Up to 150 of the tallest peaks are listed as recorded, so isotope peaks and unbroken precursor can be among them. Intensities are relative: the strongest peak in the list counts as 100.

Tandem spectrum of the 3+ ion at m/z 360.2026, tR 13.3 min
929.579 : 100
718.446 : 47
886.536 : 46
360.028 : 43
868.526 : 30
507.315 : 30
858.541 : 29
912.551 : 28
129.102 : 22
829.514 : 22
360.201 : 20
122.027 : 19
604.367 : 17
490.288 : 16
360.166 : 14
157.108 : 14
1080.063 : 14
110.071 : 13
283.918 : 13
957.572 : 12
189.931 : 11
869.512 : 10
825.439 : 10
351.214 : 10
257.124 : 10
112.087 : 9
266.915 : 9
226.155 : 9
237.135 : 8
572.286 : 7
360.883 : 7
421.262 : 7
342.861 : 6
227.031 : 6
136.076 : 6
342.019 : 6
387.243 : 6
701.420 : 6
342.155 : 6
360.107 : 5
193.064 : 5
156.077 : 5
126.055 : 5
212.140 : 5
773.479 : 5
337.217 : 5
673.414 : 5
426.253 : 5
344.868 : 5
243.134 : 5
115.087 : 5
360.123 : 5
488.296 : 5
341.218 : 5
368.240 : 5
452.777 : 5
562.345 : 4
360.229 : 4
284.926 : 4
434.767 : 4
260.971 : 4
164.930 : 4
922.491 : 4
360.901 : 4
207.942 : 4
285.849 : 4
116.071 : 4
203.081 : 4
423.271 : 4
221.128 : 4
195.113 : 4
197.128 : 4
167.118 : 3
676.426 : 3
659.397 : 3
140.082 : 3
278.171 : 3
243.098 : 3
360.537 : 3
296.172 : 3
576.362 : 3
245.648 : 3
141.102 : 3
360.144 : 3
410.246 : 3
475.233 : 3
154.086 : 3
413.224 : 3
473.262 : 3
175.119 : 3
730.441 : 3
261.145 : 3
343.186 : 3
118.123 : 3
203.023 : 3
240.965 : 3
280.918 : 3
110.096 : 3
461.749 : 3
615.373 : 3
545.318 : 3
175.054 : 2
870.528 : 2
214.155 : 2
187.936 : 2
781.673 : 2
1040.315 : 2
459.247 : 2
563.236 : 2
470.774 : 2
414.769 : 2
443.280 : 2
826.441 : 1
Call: RPPRPPKGAC
Estimated probability: 0.99
Modifications: none; Molecular formula: C46H79N17O11S; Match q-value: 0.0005; From protein: Cyclin-dependent kinase inhibitor 1B (CDKN1B, P46527); Taxon: Homo sapiens
Annotation: 112.087 imm. R-NH3, 122.027 y(1), 175.054 y(2)-H2O, 193.064 y(2), 237.135 b(2)-NH3, 245.648 b(4)-NH3^2, 351.214 b(3), 360.201 precursor^3, 360.537 precursor^3 isotope, 413.224 y(8)^2, 434.767 b(8)-H2O^2, 461.749 y(9)^2, 470.774 b(9)-NH3^2, 475.233 y(5), 490.288 b(4)-NH3, 507.315 b(4), 545.318 PPRPP internal, 572.286 y(6), 576.362 PRPPK internal, 604.367 b(5), 673.414 PPRPPK internal, 701.420 b(6), 825.439 y(8), 826.441 y(8) isotope, 829.514 b(7), 858.541 a(8), 868.526 b(8)-H2O, 869.512 b(8)-NH3, 886.536 b(8), 922.491 y(9), 929.579 a(9), 957.572 b(9)

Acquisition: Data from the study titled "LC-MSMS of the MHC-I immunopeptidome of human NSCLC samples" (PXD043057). The sample is from Homo sapiens. The sample: material: lung tumor tissue; clinical group: non-small cell lung carcinoma; extract: MHC class I immunoprecipitation (W6/32), eluted peptides. Data were acquired on peptides that had not been treated with a protease. Analysis was carried out on orbitrap.